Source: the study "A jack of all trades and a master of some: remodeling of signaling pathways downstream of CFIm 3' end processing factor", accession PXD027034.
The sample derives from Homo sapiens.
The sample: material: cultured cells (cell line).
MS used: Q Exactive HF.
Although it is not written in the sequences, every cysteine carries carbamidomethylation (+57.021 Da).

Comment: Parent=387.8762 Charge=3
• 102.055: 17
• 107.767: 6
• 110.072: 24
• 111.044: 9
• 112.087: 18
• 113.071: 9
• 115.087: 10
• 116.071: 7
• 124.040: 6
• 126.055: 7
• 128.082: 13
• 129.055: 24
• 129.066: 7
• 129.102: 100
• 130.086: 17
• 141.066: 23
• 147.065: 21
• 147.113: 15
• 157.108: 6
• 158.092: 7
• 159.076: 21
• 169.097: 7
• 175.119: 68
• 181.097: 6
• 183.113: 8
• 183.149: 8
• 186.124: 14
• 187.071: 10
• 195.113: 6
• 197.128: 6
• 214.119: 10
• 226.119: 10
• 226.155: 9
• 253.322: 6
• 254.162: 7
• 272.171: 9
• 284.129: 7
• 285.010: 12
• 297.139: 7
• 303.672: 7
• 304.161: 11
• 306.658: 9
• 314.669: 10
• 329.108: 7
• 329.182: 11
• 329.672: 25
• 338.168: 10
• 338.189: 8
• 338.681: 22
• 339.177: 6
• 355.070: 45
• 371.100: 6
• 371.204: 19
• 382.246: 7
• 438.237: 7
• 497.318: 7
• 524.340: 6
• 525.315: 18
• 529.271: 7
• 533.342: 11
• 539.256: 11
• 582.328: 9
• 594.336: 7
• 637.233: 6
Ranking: no confident match
Observed mass: 1160.607 Da